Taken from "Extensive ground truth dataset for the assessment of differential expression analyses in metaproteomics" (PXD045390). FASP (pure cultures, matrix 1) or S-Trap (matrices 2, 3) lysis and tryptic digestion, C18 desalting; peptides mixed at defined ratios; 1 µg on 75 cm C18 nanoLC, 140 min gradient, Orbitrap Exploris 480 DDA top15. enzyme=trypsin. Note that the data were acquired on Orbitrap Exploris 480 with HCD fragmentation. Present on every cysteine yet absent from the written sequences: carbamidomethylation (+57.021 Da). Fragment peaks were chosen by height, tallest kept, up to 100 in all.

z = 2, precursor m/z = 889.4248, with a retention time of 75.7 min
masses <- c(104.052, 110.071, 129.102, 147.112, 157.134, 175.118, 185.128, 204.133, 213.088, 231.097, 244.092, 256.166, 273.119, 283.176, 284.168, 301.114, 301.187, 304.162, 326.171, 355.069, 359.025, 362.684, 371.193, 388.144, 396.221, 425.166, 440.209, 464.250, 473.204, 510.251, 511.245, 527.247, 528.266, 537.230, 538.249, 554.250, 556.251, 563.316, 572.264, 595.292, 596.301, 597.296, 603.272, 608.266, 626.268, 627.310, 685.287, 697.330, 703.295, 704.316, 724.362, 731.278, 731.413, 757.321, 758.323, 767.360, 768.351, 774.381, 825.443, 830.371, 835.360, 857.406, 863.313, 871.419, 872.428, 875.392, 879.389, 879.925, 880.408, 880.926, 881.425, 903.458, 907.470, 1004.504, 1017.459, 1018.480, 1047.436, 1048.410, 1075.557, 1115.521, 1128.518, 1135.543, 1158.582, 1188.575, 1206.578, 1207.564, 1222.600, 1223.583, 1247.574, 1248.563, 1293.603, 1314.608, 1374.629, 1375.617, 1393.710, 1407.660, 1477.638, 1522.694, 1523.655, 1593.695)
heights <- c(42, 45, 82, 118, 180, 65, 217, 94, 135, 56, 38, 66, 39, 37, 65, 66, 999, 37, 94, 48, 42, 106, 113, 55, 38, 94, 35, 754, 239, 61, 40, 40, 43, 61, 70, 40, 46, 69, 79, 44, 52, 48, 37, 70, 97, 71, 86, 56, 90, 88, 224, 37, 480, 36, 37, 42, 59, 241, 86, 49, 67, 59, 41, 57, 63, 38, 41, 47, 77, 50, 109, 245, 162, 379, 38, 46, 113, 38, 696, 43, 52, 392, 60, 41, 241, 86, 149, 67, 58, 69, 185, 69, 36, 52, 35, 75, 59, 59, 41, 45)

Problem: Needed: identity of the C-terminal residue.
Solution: Lysine, i.e. K.

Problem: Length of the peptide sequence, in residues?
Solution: 18 residues long.

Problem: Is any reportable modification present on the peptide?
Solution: No modification to report.

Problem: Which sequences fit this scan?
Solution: ALADNSAMTGDPAVYPGK
Reliability: confident, 99%

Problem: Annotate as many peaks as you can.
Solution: y3 = 301.187, y4 = 464.250, y7 = 731.413, y11 = 1135.543, y10 = 1004.504, y9 = 903.458, y12 = 1206.578, b2 = 185.128, y13 = 1293.603, a2 = 157.134, internal DP = 213.088, y1 = 147.112, b4 = 371.193, b11 = 1047.436, b7-NH3 = 626.268, y2 = 204.133, y1-H2O = 129.102, b6 = 572.264, precursor-H2O++ = 880.408, y14 = 1407.660, y5 = 563.316, b14 = 1314.608, b3 = 256.166, internal ADN = 301.114, y15 = 1522.694, b15 = 1477.638, internal ADNS = 388.144, precursor-NH3++ = 880.926, y16 = 1593.695, y12-NH3++ = 595.292, imm M = 104.052, y12-H2O = 1188.575, b6-H2O = 554.250, internal NSA = 273.119, b9 = 875.392, y3-H2O = 283.176, b8-NH3 = 757.321

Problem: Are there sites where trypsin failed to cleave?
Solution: There are none.

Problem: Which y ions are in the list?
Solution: y1, y2, y3, y4, y5, y7, y9, y10, y11, y12, y13, y14, y15 and y16.